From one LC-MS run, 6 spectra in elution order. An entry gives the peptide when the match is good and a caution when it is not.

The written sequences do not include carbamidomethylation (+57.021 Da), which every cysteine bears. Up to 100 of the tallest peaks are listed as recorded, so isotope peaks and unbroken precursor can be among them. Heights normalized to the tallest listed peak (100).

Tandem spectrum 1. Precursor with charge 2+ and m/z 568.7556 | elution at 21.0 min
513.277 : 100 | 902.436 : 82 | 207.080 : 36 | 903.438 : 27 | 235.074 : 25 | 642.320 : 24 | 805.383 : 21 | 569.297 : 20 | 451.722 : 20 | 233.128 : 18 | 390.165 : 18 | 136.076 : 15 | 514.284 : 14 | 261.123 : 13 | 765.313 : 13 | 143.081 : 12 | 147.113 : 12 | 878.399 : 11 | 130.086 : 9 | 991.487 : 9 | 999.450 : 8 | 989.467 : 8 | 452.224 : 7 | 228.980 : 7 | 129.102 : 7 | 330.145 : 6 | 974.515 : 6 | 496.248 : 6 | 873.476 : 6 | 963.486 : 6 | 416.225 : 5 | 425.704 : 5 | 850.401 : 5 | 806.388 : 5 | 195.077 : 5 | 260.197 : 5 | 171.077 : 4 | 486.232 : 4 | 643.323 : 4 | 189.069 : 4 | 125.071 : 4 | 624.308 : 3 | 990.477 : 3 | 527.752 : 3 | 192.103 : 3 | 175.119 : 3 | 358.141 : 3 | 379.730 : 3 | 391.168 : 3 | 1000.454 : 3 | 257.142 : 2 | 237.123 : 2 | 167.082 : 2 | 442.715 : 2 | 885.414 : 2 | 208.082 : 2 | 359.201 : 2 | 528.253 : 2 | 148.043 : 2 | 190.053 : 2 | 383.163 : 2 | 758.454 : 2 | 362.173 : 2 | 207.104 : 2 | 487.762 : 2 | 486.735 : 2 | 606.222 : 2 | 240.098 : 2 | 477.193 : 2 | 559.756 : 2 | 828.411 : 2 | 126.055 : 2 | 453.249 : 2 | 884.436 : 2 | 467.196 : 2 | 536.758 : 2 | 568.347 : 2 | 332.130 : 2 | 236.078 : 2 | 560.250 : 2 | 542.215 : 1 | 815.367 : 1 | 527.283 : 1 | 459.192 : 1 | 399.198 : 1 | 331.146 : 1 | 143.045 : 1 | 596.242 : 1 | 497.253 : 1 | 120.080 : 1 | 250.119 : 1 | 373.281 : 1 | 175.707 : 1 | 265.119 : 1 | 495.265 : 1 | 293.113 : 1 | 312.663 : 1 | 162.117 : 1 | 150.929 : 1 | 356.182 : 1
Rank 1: M(ox)SPYEPGPSR (confidence 99%)
Theoretical neutral mass: 1135.4968 Da; Share of listed intensity explained: 68%
What each peak is: immonium Y 136.076, b(2)-CH4SO 171.077, y(1) 175.119, a(2) 207.080, a(2) isotope 208.082, internal-PY-CO 233.128, b(2) 235.074, b(2) isotope 236.078, y(5)++ 257.142, internal-PY 261.123, internal-YE-CO 265.119, internal-YE 293.113, b(3) 332.130, y(3) 359.201, internal-PYE 390.165, internal-PYE isotope 391.168, y(4)-NH3 399.198, y(4) 416.225, y(8)-H2O++ 442.715, y(8)++ 451.722, y(8)++ isotope 452.224, y(9)-H2O++ 486.232, y(9)-H2O++ isotope 486.735, y(5)-H2O 495.265, y(5)-NH3 496.248, y(5)-NH3 isotope 497.253, y(5) 513.277, y(5) isotope 514.284, p-CH4SO++ 536.758, b(5)-H2O 606.222, y(6)-H2O 624.308, y(6) 642.320, y(6) isotope 643.323, y(7) 805.383, y(7) isotope 806.388, y(8)-NH3 885.414, y(8) 902.436, y(8) isotope 903.438, y(9) 989.467, y(9) isotope 990.477

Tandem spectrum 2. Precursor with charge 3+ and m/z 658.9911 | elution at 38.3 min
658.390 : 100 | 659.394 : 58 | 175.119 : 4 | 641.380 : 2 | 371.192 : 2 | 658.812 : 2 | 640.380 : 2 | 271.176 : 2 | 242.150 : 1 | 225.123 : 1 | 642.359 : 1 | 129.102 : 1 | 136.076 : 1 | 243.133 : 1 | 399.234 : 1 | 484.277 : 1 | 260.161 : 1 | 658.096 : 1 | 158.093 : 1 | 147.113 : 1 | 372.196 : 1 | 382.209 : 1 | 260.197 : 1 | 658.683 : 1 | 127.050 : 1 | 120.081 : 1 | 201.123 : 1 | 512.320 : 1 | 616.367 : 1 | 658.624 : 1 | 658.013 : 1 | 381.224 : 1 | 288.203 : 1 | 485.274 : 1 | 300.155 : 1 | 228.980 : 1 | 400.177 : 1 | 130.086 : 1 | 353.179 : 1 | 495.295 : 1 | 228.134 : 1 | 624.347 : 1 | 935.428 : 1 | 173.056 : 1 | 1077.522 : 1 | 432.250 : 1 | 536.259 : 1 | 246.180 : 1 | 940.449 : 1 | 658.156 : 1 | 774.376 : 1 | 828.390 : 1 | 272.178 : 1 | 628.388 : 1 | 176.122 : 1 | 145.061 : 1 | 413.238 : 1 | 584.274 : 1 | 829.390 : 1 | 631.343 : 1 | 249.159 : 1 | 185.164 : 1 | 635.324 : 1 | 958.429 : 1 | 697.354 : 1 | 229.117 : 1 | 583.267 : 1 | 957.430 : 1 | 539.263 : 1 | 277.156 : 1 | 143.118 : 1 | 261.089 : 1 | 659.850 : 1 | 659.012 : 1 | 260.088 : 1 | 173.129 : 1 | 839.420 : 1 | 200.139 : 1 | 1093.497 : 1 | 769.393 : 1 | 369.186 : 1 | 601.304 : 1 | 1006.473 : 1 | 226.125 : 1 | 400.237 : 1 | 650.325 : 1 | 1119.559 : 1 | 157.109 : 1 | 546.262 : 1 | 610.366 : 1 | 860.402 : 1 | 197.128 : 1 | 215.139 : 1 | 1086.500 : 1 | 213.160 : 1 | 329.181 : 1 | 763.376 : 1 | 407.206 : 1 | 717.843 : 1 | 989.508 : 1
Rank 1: YSK(me)QFTISAGDQVETMR (confidence 80%)
What each peak is: immonium F 120.081, immonium Y 136.076, y(1)-H2O 157.109, y(1)-NH3 158.093, y(1) 175.119, y(1) isotope 176.122, internal-ISAG 329.181, y(3) 407.206, y(4) 536.259, y(5) 635.324, b(5)-H2O 650.325, y(6) 763.376, b(6) 769.393, y(7)-H2O 860.402, y(8) 935.428, y(9) 1006.473, y(10) 1093.497

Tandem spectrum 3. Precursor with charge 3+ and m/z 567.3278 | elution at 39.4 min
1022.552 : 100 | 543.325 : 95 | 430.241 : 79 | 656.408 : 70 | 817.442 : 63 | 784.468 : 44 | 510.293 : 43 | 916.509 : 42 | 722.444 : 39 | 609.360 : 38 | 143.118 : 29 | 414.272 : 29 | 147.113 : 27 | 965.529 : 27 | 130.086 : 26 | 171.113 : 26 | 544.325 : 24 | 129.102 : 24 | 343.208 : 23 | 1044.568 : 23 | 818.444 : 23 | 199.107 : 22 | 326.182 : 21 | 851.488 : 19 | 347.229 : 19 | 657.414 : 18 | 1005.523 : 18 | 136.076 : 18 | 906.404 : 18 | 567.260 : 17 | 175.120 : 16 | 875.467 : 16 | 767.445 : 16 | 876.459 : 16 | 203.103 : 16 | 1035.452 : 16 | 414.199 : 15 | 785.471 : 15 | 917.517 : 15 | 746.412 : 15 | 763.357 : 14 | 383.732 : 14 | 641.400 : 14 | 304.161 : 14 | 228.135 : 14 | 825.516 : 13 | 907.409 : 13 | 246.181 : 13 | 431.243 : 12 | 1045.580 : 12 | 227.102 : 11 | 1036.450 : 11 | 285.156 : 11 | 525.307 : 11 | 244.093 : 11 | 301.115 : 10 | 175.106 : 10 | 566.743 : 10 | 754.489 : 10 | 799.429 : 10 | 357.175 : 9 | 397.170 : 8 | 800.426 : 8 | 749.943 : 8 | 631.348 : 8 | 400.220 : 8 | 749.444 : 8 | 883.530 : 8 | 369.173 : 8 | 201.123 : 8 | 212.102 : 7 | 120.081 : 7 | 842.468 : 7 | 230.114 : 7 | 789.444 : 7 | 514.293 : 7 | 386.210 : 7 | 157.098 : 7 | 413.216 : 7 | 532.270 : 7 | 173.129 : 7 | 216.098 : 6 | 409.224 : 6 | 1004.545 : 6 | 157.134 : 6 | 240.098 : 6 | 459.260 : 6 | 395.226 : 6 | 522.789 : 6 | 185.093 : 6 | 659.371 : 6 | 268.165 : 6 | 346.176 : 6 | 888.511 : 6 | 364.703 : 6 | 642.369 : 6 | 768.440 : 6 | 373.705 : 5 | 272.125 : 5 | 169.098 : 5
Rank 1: TTSIK(me)NSAVQLLSPAR (confidence 80%)
What each peak is: internal-AV-CO 143.118, internal-PA 169.098, internal-AV 171.113, internal-SI-CO 173.129, a(2) 175.106, y(1) 175.120, b(2)-H2O 185.093, internal-SI 201.123, b(2) 203.103, internal-VQ 228.135, b(3)-H2O 272.125, y(3)-NH3 326.182, y(3) 343.208, b(7)-H2O++ 364.703, b(7)++ 373.705, y(7)-H2O++ 383.732, b(8)-H2O++ 400.220, b(8)++ 409.224, y(4)-NH3 413.216, y(4) 430.241, y(4) isotope 431.243, b(10)++ 522.789, y(5) 543.325, y(5) isotope 544.325, y(6) 656.408, y(6) isotope 657.414, b(6) 659.371, y(14)++ 749.444, y(14)++ isotope 749.943, y(7)-NH3 767.445, y(7) 784.468, y(7) isotope 785.471, a(8) 789.444, b(8)-H2O 799.429, b(8)-H2O isotope 800.426, b(8) 817.442, b(8) isotope 818.444, y(8) 883.530, a(9) 888.511, b(9) 916.509, b(9) isotope 917.517, b(10) 1044.568, b(10) isotope 1045.580

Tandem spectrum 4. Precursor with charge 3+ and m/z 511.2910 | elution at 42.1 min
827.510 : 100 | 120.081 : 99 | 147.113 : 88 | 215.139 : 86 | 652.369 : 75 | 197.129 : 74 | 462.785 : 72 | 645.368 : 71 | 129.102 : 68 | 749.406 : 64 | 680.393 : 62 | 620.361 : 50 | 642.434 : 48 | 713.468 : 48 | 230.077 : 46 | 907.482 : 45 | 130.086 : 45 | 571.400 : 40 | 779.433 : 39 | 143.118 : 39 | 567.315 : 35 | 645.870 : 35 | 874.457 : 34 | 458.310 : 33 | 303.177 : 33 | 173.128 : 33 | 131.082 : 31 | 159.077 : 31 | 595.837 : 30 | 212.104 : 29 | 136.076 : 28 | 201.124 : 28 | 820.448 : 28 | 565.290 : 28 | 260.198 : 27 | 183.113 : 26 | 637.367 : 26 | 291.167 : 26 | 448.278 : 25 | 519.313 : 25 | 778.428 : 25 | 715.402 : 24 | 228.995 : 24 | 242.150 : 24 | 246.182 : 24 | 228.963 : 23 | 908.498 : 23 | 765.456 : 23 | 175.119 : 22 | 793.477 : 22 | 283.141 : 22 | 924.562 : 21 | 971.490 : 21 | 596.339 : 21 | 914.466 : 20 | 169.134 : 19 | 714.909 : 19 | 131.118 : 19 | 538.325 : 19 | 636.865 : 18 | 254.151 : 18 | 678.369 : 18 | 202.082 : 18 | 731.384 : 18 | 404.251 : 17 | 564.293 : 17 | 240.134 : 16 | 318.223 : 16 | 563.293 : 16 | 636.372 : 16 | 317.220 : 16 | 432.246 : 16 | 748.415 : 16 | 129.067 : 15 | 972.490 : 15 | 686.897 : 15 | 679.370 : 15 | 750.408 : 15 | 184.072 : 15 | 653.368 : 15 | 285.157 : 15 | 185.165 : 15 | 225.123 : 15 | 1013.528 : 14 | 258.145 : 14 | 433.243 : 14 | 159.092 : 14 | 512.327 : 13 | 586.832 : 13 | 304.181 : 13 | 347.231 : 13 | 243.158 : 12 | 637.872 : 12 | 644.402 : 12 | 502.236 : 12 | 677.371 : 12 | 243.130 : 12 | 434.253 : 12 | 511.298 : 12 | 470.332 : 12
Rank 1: EIVDK(me)ALETATTVK (confidence 75%) or EIVD(me)KALETATTVK (confidence 5%)
What each peak is under the best match: y(1)-H2O 129.102, y(1)-NH3 130.086, y(1) 147.113, a(2) 215.139, b(2)-H2O 225.123, b(2) 243.130, y(2) 246.182, b(5)-H2O++ 291.167, y(3) 347.231, y(4) 448.278, y(5) 519.313, y(10)++ 538.325, y(11)-H2O++ 586.832, y(11)++ 595.837, y(11)++ isotope 596.339, y(6) 620.361, y(12)-H2O++ 636.372, y(12)-NH3++ 636.865, y(12)-NH3++ isotope 637.367, y(12)-NH3++ 2nd isotope 637.872, y(12)++ 645.368, y(12)++ isotope 645.870, b(6)-H2O 652.369, b(6)-H2O isotope 653.368, y(7)-H2O 731.384, y(7) 749.406, y(7) isotope 750.408, b(7)-H2O 765.456

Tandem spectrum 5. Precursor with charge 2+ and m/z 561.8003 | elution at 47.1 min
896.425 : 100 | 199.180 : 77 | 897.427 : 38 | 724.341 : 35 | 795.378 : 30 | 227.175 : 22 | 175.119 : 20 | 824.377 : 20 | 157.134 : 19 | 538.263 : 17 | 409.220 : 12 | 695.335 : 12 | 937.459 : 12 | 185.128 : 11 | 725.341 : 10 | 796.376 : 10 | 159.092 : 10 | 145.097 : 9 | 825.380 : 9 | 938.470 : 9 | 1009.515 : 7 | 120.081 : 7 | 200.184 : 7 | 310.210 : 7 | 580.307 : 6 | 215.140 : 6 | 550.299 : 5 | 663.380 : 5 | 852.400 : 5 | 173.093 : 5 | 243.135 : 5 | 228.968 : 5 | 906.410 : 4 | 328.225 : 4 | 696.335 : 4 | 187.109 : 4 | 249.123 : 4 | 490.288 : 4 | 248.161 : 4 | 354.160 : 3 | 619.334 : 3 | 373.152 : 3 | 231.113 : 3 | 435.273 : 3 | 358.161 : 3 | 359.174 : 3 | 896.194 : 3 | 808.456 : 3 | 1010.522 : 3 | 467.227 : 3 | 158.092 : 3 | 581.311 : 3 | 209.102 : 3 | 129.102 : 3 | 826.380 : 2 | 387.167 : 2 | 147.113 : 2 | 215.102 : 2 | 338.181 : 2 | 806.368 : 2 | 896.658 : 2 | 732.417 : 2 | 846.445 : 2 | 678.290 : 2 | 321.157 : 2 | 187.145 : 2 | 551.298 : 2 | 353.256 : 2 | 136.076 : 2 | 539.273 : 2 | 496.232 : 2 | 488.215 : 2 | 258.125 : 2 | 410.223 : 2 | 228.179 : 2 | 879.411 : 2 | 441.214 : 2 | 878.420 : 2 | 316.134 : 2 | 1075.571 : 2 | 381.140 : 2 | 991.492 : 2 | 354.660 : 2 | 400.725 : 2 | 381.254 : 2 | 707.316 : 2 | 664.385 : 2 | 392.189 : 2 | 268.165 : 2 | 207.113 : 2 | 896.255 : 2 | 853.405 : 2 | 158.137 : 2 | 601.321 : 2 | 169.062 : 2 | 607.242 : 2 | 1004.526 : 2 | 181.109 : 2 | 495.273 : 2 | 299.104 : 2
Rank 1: none found

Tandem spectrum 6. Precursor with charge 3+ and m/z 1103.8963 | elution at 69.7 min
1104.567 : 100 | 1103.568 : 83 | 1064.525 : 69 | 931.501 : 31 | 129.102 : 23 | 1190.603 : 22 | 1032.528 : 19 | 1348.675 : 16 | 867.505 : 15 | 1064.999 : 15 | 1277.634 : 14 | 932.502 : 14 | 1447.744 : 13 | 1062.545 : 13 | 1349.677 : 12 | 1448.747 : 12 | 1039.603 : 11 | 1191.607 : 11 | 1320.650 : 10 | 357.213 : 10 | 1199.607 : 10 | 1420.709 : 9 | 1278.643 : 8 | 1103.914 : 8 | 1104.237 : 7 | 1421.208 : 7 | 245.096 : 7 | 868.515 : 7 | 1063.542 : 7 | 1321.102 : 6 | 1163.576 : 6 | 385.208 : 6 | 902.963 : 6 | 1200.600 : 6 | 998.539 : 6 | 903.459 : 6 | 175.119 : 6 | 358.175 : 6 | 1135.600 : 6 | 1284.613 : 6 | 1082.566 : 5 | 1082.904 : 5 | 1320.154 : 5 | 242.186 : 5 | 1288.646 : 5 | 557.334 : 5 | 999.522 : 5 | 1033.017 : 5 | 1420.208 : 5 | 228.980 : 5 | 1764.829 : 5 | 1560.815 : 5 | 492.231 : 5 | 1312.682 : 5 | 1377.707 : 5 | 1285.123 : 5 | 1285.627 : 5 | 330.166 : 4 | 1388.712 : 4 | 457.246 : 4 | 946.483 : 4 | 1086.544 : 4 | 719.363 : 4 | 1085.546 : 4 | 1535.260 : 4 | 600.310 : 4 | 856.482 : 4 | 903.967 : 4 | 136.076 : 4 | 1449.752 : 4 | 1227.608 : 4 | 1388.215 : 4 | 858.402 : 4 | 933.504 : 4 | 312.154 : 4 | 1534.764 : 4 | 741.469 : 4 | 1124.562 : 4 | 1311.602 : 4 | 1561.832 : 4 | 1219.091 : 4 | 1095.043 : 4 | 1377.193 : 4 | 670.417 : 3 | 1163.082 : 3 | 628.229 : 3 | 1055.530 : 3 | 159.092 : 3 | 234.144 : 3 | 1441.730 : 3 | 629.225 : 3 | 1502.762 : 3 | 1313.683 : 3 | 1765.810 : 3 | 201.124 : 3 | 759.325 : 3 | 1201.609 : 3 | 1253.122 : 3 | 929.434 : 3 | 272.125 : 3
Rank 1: IKDISLADQGQAQLEWAELHMPALM(ox)SIQR at M+1 (confidence 95%) or IKDISLADQGQAQLEWAELHMP(ox)ALMSIQR at M+1 (confidence 5%)
Theoretical neutral mass: 3307.6693 Da; Share of listed intensity explained: 35%
What each peak is under the best match: immonium W 159.092, y(1) 175.119, b(2) 242.186, b(3) 357.213, y(8)-H2O++ 457.246, b(5) 557.334, y(10)++ 600.310, b(6) 670.417, b(8) 856.482, y(8)-CH4SO 867.505, y(8)-CH4SO isotope 868.515, y(8) 931.501, y(8) isotope 932.502, y(8) 2nd isotope 933.504, b(19)++ 1055.530, y(9) 1062.545, y(9) isotope 1063.542, p+++ 1103.568, y(20)++ 1163.082, y(20)++ isotope 1163.576, y(10) 1199.607, y(10) isotope 1200.600, y(10) 2nd isotope 1201.609, y(22)++ 1284.613, y(22)++ isotope 1285.123, y(22)++ 2nd isotope 1285.627, y(23)-NH3++ 1311.602, y(11) 1312.682, y(11) isotope 1313.683, y(23)++ 1320.154, y(23)++ isotope 1320.650, y(25)++ 1420.208, y(25)++ isotope 1420.709, y(25)++ 2nd isotope 1421.208, y(12) 1441.730

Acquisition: Sample details: organism: Metallosphaera javensis and Candidatus Micrarchaeota ARM-1; material: whole cells; treatment: co-culture with symbiont ARM-1. The proteins underwent trypsin digestion. Mass spectrometer: Orbitrap Exploris 480. Fragmentation method: HCD.